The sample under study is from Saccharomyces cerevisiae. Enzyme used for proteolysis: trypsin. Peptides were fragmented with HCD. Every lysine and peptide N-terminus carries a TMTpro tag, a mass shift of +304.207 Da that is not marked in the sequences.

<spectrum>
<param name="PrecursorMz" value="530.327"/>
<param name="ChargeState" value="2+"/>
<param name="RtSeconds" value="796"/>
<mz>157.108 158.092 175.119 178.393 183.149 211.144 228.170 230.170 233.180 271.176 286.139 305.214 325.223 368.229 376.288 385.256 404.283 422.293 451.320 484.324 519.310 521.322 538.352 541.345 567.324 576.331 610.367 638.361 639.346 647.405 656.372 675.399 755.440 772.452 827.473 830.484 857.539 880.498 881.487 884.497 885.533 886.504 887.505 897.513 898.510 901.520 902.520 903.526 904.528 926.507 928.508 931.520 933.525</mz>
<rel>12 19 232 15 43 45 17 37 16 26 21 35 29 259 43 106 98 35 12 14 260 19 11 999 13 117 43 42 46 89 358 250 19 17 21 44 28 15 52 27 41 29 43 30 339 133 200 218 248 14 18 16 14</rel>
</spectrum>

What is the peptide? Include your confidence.
VN(+0.98)GVPLR
Assignment confidence: 99%

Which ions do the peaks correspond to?
  157.11 y_1-18
  158.09 y_1-17
  175.12 y_1
  183.15 PL-28 internal
  211.14 PL internal
  271.18 y_5^2
  305.21 intact tag
  368.23 y_3-17
  376.29 a_1
  385.26 y_3
  404.28 b_1
  484.32 y_4
  519.31 b_2
  521.32 precursor-18^2
  541.35 y_5
  576.33 b_3
  639.35 y_6-17
  647.41 a_4
  656.37 y_6
  675.40 b_4
  772.45 b_5
  857.54 a_6
  885.53 b_6